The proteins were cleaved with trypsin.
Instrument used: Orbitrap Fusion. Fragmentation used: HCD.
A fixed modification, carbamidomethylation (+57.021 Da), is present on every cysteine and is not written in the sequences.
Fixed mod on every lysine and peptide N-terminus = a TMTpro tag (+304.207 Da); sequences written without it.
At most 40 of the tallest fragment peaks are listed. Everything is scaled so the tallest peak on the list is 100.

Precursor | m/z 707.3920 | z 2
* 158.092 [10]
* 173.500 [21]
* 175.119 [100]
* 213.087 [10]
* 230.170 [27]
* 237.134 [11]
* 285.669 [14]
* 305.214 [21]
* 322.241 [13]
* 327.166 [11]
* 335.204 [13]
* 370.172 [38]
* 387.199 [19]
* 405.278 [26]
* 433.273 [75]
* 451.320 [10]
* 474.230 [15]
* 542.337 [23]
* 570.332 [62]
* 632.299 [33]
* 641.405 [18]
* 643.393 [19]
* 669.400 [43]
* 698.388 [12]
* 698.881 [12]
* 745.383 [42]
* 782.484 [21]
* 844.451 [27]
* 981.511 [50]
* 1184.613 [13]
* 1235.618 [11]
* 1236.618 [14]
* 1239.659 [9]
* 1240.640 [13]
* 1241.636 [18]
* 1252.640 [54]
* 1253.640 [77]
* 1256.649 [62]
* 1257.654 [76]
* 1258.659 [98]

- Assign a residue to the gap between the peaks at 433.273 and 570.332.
  The spacing comes out at 137.059. That corresponds to histidine (H), residue mass 137.059.

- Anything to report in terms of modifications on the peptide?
  No, none to report.

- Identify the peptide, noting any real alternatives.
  {"QHVLGTSPDR": "near certain"}

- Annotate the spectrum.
  175.119,y1
387.199,y3
474.230,y4
632.299,y6
745.383,y7
844.451,y8
981.511,y9
433.273,b1
570.332,b2
669.400,b3
782.484,b4
1239.659,b9
158.092,y1-NH3
370.172,y3-NH3
405.278,a1
542.337,a2
641.405,a3
698.388,prec-H2O++
698.881,prec-NH3++
213.087,internal-PD
237.134,internal-HV
305.214,cleaved tag

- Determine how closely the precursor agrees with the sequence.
  Referenced to the computed m/z of 707.3921, the error is -0.2 ppm.

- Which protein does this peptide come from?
  Protein THEM6 (Them6, Q5XIE1), residues 153 to 162.